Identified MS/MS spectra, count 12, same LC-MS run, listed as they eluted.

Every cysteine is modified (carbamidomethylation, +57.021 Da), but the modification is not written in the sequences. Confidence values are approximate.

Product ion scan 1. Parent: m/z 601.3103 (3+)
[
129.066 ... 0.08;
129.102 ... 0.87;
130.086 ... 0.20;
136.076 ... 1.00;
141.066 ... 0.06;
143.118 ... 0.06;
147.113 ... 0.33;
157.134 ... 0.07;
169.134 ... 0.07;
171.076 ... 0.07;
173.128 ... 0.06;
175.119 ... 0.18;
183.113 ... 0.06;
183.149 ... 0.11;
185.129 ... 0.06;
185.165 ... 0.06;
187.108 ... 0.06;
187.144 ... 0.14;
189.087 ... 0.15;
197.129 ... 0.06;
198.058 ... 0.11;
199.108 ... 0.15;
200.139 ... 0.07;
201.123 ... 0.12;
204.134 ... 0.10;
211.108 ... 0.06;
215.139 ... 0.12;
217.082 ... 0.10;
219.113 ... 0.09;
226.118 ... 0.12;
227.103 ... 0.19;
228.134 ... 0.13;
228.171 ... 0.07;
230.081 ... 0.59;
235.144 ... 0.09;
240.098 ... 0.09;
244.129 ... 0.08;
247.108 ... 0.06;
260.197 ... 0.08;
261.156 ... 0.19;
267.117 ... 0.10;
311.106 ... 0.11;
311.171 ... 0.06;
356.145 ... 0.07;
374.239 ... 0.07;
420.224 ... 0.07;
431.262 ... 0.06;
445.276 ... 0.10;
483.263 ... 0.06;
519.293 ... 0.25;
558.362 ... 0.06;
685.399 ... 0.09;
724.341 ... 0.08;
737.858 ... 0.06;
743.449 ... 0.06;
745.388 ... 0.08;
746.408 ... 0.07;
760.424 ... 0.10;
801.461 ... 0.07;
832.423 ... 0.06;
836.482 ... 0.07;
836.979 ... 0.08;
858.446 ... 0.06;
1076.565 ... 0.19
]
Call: YM(ox)TSVKPEEYLALNK
How sure: 0.90
Lower-ranked matches: none
Intensity explained: 40%
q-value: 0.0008
Neutral mass: 1800.909 Da
Annotation: y1 = 147.113; y2 = 261.156; y3 = 374.239; y4 = 445.276; y5 = 558.362; y9 = 1076.565; y13^2 = 746.408; b2 = 311.106; y1-18 = 129.102; y1-17 = 130.086; y2-17 = 244.129; b2-64 = 247.108; int(PEE) = 356.145; imm. Y = 136.076

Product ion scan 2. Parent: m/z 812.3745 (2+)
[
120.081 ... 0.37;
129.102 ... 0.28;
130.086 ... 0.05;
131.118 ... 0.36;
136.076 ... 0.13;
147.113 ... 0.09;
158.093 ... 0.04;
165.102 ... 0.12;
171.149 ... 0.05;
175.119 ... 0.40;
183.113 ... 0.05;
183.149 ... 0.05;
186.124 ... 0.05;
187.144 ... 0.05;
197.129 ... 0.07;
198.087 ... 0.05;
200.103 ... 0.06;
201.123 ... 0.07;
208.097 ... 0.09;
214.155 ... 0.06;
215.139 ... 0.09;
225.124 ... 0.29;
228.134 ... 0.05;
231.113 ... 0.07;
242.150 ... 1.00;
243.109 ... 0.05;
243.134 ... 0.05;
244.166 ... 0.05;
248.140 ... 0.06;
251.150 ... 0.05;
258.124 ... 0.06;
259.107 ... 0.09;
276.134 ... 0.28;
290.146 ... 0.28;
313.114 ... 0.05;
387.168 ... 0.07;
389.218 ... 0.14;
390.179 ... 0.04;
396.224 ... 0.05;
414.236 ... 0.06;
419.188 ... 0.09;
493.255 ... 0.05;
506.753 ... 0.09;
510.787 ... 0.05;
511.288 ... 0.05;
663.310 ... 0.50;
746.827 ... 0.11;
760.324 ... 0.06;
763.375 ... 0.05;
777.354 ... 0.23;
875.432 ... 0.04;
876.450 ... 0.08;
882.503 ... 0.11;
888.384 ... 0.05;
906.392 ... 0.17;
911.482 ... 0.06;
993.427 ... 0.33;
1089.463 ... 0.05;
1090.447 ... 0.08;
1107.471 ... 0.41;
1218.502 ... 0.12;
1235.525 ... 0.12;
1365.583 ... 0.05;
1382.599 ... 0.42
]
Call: IQFQNSENPFEDR
How sure: 0.99
Lower-ranked matches: none
Intensity explained: 67%
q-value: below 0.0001
Neutral mass: 1622.734 Da
Annotation: y1 = 175.119; y2 = 290.146; y3 = 419.188; y5 = 663.310; y6 = 777.354; y7 = 906.392; y8 = 993.427; y9 = 1107.471; y10 = 1235.525; y11 = 1382.599; b2 = 242.150; b3 = 389.218; y1-17 = 158.093; y6-17 = 760.324; y7-18 = 888.384; y9-18 = 1089.463; y9-17 = 1090.447; y10-17 = 1218.502; y11-17 = 1365.583; y12-18^2 = 746.827; b2-17 = 225.124; a2 = 214.155; int(QN) = 243.109; int(QF-28) = 248.140; int(QF) = 276.134; int(FQN) = 390.179; imm. F = 120.081

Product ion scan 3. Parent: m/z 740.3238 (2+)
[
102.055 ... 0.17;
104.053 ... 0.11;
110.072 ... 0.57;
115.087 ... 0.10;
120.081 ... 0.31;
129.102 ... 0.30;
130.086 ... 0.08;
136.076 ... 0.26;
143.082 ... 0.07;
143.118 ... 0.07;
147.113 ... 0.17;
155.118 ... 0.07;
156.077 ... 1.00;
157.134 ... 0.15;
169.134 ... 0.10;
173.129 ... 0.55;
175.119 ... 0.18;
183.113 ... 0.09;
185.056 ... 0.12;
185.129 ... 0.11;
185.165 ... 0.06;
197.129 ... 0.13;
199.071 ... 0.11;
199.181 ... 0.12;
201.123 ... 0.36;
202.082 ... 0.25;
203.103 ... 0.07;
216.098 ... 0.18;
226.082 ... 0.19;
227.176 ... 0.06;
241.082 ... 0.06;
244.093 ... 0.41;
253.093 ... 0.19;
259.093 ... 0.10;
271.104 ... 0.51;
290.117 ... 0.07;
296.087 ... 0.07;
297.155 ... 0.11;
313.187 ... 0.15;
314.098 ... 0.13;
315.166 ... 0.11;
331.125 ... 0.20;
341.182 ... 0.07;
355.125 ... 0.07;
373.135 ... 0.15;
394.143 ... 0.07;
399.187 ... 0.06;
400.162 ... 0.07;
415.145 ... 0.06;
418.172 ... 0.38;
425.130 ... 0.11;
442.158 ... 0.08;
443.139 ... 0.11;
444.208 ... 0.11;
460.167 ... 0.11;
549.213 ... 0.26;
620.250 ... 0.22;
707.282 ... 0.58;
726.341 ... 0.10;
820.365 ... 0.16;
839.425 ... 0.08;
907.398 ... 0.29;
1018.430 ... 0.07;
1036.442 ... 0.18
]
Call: ISNEESISAMFDH
How sure: 0.99
Lower-ranked matches: none
Intensity explained: 71%
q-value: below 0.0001
Neutral mass: 1478.633 Da
Annotation: y1 = 156.077; y2 = 271.104; y3 = 418.172; y4 = 549.213; y5 = 620.250; y6 = 707.282; y7 = 820.365; y8 = 907.398; y9 = 1036.442; b2 = 201.123; b3 = 315.166; b4 = 444.208; y2-18 = 253.093; y3-18 = 400.162; y9-18 = 1018.430; b2-18 = 183.113; b3-18 = 297.155; a2 = 173.129; int(SN) = 202.082; int(NE-28) = 216.098; int(NE-18) = 226.082; int(EE-18) = 241.082; int(NE) = 244.093; int(EE) = 259.093; int(SAM) = 290.117; int(SNE) = 331.125; int(NEE-18) = 355.125; int(NEE) = 373.135; int(MFD) = 394.143; int(SNEE) = 460.167; imm. E = 102.055; imm. M = 104.053; imm. H = 110.072; imm. F = 120.081

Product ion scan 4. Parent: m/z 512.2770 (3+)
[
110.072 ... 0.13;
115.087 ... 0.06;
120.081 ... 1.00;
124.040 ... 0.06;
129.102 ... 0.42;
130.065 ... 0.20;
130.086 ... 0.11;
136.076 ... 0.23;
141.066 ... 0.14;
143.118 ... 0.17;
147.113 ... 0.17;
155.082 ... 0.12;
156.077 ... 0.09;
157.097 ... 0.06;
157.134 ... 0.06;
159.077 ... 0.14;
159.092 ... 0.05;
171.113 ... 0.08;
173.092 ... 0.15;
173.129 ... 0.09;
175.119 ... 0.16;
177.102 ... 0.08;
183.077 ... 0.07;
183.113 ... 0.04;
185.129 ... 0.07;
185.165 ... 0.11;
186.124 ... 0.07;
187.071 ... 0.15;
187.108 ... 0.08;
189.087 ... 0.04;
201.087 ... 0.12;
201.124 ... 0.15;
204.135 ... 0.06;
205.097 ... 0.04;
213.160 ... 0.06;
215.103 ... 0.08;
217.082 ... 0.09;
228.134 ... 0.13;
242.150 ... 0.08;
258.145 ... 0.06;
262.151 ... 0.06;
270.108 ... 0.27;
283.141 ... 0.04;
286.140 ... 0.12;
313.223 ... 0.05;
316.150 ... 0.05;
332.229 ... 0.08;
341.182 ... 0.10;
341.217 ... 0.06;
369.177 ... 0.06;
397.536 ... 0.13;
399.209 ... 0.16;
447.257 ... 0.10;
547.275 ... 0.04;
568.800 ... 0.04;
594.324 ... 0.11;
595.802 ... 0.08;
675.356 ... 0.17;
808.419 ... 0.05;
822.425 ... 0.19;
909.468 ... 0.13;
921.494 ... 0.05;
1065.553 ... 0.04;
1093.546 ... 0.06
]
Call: ALDVVGASTVKDTMK
How sure: 0.90
Lower-ranked matches: none
Intensity explained: 16%
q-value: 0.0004
Neutral mass: 1533.809 Da
Annotation: y1 = 147.113; y7 = 822.425; y8 = 909.468; y11^2 = 568.800; b2 = 185.129; y1-18 = 129.102; y1-17 = 130.086; a2 = 157.134
Likely interfering peptide: EAFPGDVFYLHSR, charge 3, m/z 513.25; its peaks: y1 = 175.119; b2 = 201.087; y2 = 262.151; y3 = 399.209; y5 = 675.356; y7 = 921.494; y9 = 1093.546

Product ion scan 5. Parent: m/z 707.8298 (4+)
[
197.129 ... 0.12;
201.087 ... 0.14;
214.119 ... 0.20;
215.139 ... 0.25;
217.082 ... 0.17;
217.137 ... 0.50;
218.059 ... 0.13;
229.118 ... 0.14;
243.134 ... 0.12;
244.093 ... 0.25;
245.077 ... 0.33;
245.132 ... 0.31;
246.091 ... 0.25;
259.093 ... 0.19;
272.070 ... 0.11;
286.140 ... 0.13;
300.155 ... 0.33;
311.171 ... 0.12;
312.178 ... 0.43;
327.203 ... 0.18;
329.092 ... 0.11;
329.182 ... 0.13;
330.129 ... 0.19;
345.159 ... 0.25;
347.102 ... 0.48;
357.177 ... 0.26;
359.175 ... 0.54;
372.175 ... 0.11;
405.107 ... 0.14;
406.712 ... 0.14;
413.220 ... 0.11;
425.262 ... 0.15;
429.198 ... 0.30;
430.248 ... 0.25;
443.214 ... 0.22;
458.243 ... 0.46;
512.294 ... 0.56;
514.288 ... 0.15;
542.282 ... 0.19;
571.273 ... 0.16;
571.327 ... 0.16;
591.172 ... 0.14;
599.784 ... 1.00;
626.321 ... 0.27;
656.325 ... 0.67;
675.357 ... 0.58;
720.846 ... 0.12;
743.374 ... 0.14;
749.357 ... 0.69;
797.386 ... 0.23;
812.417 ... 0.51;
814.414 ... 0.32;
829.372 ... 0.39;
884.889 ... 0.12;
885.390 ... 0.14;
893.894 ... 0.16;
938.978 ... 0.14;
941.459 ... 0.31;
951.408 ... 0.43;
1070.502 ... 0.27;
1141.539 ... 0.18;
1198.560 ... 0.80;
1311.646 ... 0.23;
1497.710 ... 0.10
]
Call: IMNVLGDAIDECGEIGAEEHYSIHR
How sure: 0.99
Lower-ranked matches: none
Intensity explained: 90%
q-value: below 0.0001
Neutral mass: 2827.290 Da
Annotation: y2 = 312.178; y3 = 425.262; y4 = 512.294; y5 = 675.357; y6 = 812.417; y6^2 = 406.712; y7 = 941.459; y8 = 1070.502; y9 = 1141.539; y9^2 = 571.273; y10 = 1198.560; y10^2 = 599.784; y11 = 1311.646; y11^2 = 656.325; y12^2 = 720.846; y13 = 1497.710; y13^2 = 749.357; y14^2 = 829.372; y15^2 = 893.894; y16^2 = 951.408; b2 = 245.132; b3 = 359.175; b4 = 458.243; b5 = 571.327; b7 = 743.374; b8 = 814.414; y15-18^2 = 884.889; b8-17 = 797.386; a2 = 217.137; a4 = 430.248; int(AE) = 201.087; int(NV) = 214.119; int(EI-28) = 215.139; int(DE-28) = 217.082; int(CG) = 218.059; int(ID) = 229.118; int(EI) = 243.134; int(GDA) = 244.093; int(DE) = 245.077; int(MN) = 246.091; int(EE) = 259.093; int(LGD) = 286.140; int(DAI) = 300.155; int(NVL) = 327.203; int(ECG-18) = 329.092; int(AEE) = 330.129; int(MNV) = 345.159; int(ECG) = 347.102; int(LGDA) = 357.177; int(DEC) = 405.107; int(AIDE) = 429.198; y15-18^2 M+1 = 885.390

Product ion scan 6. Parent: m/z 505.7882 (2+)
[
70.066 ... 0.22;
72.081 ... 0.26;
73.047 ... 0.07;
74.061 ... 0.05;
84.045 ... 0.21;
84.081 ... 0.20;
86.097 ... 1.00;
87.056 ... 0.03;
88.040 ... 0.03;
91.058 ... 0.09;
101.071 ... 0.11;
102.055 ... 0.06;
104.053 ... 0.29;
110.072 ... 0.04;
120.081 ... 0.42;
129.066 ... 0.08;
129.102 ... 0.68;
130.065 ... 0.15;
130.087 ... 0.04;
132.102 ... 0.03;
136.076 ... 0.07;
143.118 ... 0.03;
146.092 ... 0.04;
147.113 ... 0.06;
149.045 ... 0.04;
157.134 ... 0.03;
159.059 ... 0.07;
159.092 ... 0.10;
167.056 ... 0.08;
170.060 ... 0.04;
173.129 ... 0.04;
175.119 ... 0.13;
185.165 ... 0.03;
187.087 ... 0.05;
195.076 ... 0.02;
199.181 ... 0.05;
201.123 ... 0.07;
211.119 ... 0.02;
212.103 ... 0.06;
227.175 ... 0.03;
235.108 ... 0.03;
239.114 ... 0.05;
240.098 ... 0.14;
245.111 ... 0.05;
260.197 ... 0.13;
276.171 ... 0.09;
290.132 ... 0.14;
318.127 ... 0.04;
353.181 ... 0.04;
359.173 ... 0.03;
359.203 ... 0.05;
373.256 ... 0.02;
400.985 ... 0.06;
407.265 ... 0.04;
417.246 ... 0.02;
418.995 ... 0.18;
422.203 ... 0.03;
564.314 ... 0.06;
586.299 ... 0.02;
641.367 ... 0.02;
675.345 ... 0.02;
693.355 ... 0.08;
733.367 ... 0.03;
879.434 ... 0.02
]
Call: QQLSFFKL
How sure: 0.99
Lower-ranked matches: none
Intensity explained: 37%
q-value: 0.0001
Neutral mass: 1009.562 Da
Annotation: y1 = 132.102; y2 = 260.197; y3 = 407.265; y5 = 641.367; b2-18 = 239.114; b2-17 = 240.098; b3-17 = 353.181; b5-18 = 586.299; b6-18 = 733.367; a1 = 101.071; imm. Q-17 = 84.045; imm. K-17 = 84.081; imm. L/I = 86.097; imm. F = 120.081
Likely interfering peptide: MWEFLER, charge 2, m/z 505.74; its peaks: y1 = 175.119; b2 = 318.127; y3 = 417.246; y4 = 564.314; y5 = 693.355; y6 = 879.434

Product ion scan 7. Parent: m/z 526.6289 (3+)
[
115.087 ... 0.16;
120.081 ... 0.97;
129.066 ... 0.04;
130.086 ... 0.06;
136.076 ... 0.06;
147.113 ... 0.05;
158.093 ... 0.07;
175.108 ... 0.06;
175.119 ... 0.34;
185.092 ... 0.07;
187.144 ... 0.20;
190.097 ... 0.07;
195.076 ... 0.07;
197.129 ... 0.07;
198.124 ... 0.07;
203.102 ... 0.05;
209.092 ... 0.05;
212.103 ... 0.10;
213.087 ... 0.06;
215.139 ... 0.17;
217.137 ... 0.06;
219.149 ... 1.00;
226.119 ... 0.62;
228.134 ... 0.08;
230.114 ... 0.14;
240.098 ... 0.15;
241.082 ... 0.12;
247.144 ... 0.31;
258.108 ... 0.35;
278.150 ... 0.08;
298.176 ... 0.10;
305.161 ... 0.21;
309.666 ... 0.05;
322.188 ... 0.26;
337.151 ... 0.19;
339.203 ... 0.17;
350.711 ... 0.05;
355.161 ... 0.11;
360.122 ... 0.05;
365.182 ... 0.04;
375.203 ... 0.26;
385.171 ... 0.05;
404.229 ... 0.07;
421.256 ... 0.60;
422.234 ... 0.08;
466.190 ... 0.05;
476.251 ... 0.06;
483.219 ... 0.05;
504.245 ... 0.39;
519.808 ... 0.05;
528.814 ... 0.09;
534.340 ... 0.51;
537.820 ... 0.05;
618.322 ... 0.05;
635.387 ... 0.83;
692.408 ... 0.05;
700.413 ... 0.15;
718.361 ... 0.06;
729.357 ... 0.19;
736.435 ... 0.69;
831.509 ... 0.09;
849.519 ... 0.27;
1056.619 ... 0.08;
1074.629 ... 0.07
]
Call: FVQEPQLTTLVFR
How sure: 0.99
Lower-ranked matches: none
Intensity explained: 85%
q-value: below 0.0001
Neutral mass: 1576.865 Da
Annotation: y1 = 175.119; y2 = 322.188; y3 = 421.256; y4 = 534.340; y5 = 635.387; y6 = 736.435; y7 = 849.519; y9 = 1074.629; y9^2 = 537.820; b2 = 247.144; b3 = 375.203; b4 = 504.245; b6 = 729.357; y1-17 = 158.093; y2-17 = 305.161; y3-17 = 404.229; y7-18 = 831.509; y9-18 = 1056.619; y9-18^2 = 528.814; a2 = 219.149; a4 = 476.251; int(TT-28) = 175.108; int(TT-18) = 185.092; int(LT-28) = 187.144; int(LT-18) = 197.129; int(PQ-28) = 198.124; int(TT) = 203.102; int(LT) = 215.139; int(PQ) = 226.119; int(VQ) = 228.134; int(QE-28) = 230.114; int(QE-18) = 240.098; int(QE) = 258.108; int(QEP-18) = 337.151; int(PQL) = 339.203; int(QEP) = 355.161; int(QEPQ) = 483.219; imm. F = 120.081

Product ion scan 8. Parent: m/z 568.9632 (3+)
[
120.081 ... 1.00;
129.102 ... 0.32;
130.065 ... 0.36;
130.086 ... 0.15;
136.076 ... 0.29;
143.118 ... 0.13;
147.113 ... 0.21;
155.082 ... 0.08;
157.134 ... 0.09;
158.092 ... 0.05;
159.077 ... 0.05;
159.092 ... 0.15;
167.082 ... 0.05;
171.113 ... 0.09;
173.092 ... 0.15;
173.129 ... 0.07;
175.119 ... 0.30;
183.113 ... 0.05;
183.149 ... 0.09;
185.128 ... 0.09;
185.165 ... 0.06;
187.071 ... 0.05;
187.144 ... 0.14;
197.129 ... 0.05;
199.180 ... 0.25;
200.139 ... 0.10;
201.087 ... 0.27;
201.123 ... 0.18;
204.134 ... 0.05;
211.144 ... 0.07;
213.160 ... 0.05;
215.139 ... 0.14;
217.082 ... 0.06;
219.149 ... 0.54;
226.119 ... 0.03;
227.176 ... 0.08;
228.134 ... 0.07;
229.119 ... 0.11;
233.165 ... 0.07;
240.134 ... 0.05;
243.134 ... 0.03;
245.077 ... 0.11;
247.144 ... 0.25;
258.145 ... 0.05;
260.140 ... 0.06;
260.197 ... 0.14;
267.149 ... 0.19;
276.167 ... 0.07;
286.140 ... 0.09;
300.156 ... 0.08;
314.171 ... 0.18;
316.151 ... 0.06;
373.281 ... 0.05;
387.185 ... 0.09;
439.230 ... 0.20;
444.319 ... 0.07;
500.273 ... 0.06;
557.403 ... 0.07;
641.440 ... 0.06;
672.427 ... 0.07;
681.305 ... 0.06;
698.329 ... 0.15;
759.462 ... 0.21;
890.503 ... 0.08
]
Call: AELIGSDEMSDIALLK
How sure: 0.99
Lower-ranked matches: none
Intensity explained: 28%
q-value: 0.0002
Neutral mass: 1703.868 Da
Annotation: y1 = 147.113; y2 = 260.197; y3 = 373.281; y3^2 = 187.144; y4 = 444.319; y5 = 557.403; y6 = 672.427; y7 = 759.462; y8 = 890.503; b2 = 201.087; b3 = 314.171; y1-18 = 129.102; y1-17 = 130.086; a2 = 173.092; int(IGS-18) = 240.134; int(IGS) = 258.145; int(DIA) = 300.156; int(SDI) = 316.151; int(SDIA) = 387.185

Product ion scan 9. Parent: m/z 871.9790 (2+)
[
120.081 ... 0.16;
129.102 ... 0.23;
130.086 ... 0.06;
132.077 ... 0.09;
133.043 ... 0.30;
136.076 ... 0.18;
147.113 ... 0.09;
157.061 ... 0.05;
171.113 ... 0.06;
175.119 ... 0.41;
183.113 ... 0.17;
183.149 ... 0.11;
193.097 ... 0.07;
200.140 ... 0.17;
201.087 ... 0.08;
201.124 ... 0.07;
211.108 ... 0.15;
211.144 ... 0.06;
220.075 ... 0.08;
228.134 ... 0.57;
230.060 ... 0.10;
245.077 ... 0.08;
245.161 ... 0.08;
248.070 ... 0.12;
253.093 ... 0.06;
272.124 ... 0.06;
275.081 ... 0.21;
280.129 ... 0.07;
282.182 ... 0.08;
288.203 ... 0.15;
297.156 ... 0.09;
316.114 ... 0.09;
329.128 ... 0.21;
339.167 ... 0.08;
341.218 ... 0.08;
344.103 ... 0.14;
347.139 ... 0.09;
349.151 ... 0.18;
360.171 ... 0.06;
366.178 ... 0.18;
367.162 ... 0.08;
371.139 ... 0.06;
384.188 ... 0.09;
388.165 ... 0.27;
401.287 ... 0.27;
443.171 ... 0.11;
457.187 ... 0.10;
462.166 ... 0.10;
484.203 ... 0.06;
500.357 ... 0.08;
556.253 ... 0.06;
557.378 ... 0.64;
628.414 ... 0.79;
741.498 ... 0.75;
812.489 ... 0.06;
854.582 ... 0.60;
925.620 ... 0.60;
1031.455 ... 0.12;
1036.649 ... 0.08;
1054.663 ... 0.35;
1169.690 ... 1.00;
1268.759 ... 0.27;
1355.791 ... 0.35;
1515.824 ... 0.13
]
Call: LNCSVDEALLAGVIIR
How sure: 0.99
Lower-ranked matches: none
Intensity explained: 76%
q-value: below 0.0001
Neutral mass: 1741.943 Da
Annotation: y1 = 175.119; y2 = 288.203; y3 = 401.287; y4 = 500.357; y5 = 557.378; y6 = 628.414; y7 = 741.498; y8 = 854.582; y9 = 925.620; y10 = 1054.663; y11 = 1169.690; y12 = 1268.759; y13 = 1355.791; y14 = 1515.824; b2 = 228.134; b3 = 388.165; y10-18 = 1036.649; b2-17 = 211.108; b3-17 = 371.139; b4-18 = 457.187; b5-18 = 556.253; a2 = 200.140; a3 = 360.171; int(EA) = 201.087; int(CS-28) = 220.075; int(CS-18) = 230.060; int(DE) = 245.077; int(CS) = 248.070; int(NC) = 275.081; int(DEA) = 316.114; int(CSV-18) = 329.128; int(LAGV) = 341.218; int(CSV) = 347.139; int(CSVD) = 462.166; imm. C(cam) = 133.043

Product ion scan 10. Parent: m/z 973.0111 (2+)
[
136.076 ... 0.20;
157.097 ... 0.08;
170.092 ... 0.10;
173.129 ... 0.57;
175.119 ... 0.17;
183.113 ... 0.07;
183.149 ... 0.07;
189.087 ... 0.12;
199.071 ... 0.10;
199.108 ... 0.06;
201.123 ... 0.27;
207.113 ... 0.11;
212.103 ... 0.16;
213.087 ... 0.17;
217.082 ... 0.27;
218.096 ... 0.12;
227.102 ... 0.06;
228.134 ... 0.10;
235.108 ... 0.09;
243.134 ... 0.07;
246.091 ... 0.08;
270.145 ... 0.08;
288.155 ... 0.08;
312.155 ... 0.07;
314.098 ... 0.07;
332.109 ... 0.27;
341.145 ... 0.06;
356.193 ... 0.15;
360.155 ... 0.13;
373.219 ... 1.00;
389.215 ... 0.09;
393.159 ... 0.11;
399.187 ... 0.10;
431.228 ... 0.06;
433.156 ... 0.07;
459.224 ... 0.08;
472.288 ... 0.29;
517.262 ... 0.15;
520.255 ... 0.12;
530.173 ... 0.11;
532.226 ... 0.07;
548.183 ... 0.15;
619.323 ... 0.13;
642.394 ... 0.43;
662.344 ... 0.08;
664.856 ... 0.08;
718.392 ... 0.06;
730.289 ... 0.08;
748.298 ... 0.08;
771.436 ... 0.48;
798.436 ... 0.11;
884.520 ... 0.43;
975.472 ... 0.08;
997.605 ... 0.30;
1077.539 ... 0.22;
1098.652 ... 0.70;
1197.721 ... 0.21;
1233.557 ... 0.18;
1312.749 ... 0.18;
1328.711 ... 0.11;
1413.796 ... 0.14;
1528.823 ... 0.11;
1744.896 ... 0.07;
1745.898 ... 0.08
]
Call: SISEDTDVTLIEGLVPTR
How sure: 0.99
Lower-ranked matches: none
Intensity explained: 67%
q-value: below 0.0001
Neutral mass: 1944.008 Da
Annotation: y1 = 175.119; y3 = 373.219; y4 = 472.288; y6 = 642.394; y7 = 771.436; y8 = 884.520; y9 = 997.605; y10 = 1098.652; y11 = 1197.721; y12 = 1312.749; y13 = 1413.796; y14 = 1528.823; y16 = 1744.896; b2 = 201.123; b3 = 288.155; b5 = 532.226; b7 = 748.298; y3-17 = 356.193; b2-18 = 183.113; b3-18 = 270.145; b4-18 = 399.187; b7-18 = 730.289; a2 = 173.129; int(SE-28) = 189.087; int(SE-18) = 199.071; int(PT) = 199.108; int(SE) = 217.082; int(IE) = 243.134; int(SED-18) = 314.098; int(SED) = 332.109; int(SEDT) = 433.156; y16 M+1 = 1745.898
Likely interfering peptide: NMFIRPTDEELESFEPDFVVMNGAK, charge 3, m/z 972.46; its peaks: b2 = 246.091; y4 = 389.215; b3 = 393.159; y5 = 520.255; y6 = 619.323; b5 = 662.344; y7 = 718.392; b8 = 975.472; y10 = 1077.539; b10 = 1233.557

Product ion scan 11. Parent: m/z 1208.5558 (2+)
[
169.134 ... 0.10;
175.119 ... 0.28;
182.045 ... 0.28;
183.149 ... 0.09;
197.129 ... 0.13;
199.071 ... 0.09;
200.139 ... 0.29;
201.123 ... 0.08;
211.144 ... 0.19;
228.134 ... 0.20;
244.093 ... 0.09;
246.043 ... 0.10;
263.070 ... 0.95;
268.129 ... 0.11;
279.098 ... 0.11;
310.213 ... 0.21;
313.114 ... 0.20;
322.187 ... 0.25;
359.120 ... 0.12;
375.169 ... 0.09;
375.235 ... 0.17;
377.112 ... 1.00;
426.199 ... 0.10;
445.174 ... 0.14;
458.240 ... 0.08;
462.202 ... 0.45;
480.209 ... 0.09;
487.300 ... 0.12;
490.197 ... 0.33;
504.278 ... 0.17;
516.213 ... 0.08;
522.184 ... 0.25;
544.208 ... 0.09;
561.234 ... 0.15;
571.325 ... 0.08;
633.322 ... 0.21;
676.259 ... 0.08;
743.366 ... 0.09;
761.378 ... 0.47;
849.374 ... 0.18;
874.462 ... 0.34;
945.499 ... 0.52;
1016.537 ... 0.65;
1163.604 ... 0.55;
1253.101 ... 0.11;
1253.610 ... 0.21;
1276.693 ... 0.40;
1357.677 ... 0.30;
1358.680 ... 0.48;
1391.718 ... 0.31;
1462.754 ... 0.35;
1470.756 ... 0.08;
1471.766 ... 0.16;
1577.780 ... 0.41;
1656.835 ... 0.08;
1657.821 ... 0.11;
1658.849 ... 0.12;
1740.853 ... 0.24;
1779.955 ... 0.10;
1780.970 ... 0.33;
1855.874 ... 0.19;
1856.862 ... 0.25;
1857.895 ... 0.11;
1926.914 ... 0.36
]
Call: DM(ox)NIADYDADLFAAIQEETVR
How sure: 0.99
Lower-ranked matches: none
Intensity explained: 68%
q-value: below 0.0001
Neutral mass: 2415.097 Da
Annotation: y1 = 175.119; y3 = 375.235; y4 = 504.278; y5 = 633.322; y6 = 761.378; y7 = 874.462; y8 = 945.499; y9 = 1016.537; y10 = 1163.604; y11 = 1276.693; y12 = 1391.718; y13 = 1462.754; y14 = 1577.780; y15 = 1740.853; y16 = 1855.874; y17 = 1926.914; b2 = 263.070; b3 = 377.112; b4 = 490.197; b5 = 561.234; b6 = 676.259; y6-18 = 743.366; b2-64 = 199.071; b3-64 = 313.114; b4-64 = 426.199; b5-17 = 544.208; a4 = 462.202; int(NI-28) = 200.139; int(TV) = 201.123; int(NI) = 228.134; int(DY) = 279.098; int(M(ox)NI) = 375.169; y16 M+1 = 1856.862

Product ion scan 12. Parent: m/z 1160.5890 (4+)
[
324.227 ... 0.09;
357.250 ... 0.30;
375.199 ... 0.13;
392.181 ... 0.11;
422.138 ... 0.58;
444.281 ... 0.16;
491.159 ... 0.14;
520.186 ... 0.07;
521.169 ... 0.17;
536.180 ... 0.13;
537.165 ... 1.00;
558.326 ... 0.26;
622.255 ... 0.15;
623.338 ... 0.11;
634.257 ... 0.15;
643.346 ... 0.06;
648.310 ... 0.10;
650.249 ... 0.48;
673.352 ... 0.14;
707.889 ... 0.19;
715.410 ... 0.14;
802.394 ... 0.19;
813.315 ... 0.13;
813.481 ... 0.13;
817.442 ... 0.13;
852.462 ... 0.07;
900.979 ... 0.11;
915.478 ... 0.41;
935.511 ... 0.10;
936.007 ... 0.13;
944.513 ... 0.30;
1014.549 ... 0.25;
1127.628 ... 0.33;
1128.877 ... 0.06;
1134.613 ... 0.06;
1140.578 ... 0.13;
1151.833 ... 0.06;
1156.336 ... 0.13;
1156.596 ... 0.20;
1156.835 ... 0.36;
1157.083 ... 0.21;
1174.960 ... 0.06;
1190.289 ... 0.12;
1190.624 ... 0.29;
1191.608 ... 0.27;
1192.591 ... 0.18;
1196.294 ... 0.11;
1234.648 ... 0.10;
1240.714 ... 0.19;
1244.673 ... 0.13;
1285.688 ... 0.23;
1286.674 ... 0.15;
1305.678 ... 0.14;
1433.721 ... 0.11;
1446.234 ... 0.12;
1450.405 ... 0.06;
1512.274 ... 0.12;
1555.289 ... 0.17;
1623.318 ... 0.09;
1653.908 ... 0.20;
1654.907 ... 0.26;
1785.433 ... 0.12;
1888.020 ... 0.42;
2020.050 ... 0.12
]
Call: QYM(ox)DLYLQPLLHSFFAYDLVFMPHGENLILVLEDNSPIK
How sure: 0.90
Lower-ranked matches: none
Intensity explained: 60%
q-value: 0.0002
Neutral mass: 4638.327 Da
Annotation: y3 = 357.250; y4 = 444.281; y5 = 558.326; y6 = 673.352; y7 = 802.394; y8 = 915.478; y9 = 1014.549; y10 = 1127.628; y11 = 1240.714; y15 = 1653.908; y17 = 1888.020; y17^2 = 944.513; y28^2 = 1623.318; y31^3 = 1190.289; y17-18^2 = 935.511; y17-17^2 = 936.007; b3-17 = 422.138; b4-18 = 536.180; b4-17 = 537.165; b5-17 = 650.249; b6-17 = 813.315; precursor-17^4 = 1156.336; int(PLL) = 324.227; int(DLY) = 392.181; int(PHGENL) = 648.310; precursor-17^4 M+1 = 1156.596; y31^3 M+1 = 1190.624; y15 M+1 = 1654.907

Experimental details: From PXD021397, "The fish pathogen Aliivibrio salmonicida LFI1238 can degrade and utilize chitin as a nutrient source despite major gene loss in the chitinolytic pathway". Origin (species): Aliivibrio salmonicida LFI1238. Sample conditions: strain: LFI1238; medium: minimal medium with 1% beta-chitin as sole carbon source; time: mid-exponential phase. Digestion of the proteins employed trypsin. Fragmentation: HCD; instrument: Q Exactive.